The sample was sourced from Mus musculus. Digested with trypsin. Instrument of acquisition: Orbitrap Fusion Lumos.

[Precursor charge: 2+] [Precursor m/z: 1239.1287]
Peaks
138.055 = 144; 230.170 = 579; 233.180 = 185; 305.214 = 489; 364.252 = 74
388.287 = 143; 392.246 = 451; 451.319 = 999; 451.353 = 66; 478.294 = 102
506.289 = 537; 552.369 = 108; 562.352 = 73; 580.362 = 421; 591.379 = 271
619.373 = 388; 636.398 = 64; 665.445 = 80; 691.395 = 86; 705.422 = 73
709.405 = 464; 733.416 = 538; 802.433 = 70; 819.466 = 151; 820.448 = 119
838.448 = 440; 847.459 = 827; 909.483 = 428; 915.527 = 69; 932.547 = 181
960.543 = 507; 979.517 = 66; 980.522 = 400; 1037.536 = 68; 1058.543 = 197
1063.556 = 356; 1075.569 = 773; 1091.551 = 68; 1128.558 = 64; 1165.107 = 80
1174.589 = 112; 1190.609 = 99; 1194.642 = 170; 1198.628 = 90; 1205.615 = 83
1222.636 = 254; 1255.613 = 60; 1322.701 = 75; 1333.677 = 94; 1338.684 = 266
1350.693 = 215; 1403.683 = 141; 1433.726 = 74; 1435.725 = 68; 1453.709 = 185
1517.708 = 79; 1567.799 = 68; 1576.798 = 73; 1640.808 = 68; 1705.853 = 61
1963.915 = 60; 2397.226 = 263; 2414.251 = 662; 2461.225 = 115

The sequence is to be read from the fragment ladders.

The precursor's neutral mass is 2476.243 Da, given m/z 1239.1287 and charge 2+.

y series from the C-terminal end, starting value H2O + H+ (19.018):
y1 451.319: +432.301 = K(+304.21)
y2 580.362: +129.043 = E
y3 709.405: +129.043 = E
y4 838.448: +129.043 = E
y5 909.483: +71.035 = A
y6 980.522: +71.039 = A
y8 1255.613: +275.091 = perhaps M(+15.99) + Q (order unknown)
y10 1517.708: +262.095 = perhaps D + F, or M + M (order unknown)
Subtract the last y ion from the whole peptide (MH+): 959.54 = a gap, not read here

b ladder from the N-terminus, baseline proton = 1.007:
b1 392.246: +391.239 = S with the terminal +304.21
b2 506.289: +114.043 = N
b3 619.373: +113.084 = L/I
b4 733.416: +114.043 = N
b5 847.459: +114.043 = N
b6 960.543: +113.084 = L/I
b7 1075.569: +115.026 = D
b8 1222.636: +147.067 = F
b9 1350.693: +128.057 = Q

From b 1350.693, y 980.522 and the neutral mass: 147.04 = M(+15.99)

With a calculated mass of 2476.240 Da, [+304.2071]-SNLNNIDFQM[+15.9949]AAEEEK[+304.2071] is the matched peptide. The steps do not tell L from I, so the letters chosen there are not shown by the ladders.

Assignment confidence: 99%
Interpreted peaks: y1 451.319 | y2 580.362 | y3 709.405 | y4 838.448 | y5 909.483 | y6 980.522 | y8 1255.613 | y10 1517.708 | b1 392.246 | b2 506.289 | b3 619.373 | b4 733.416 | b5 847.459 | b6 960.543 | b7 1075.569 | b8 1222.636 | b9 1350.693 | y2-H2O 562.352 | y3-H2O 691.395 | y7-CH4SO 1063.556 | y9-CH4SO 1338.684 | y10-CH4SO 1453.709 | b7-NH3 1058.543 | b8-NH3 1205.615 | b9-NH3 1333.677 | b10-CH4SO 1433.726 | a1 364.252 | a2 478.294 | a3 591.379 | a4 705.422 | a5 819.466 | a6 932.547 | a8 1194.642 | a9 1322.701 | whole tag 305.214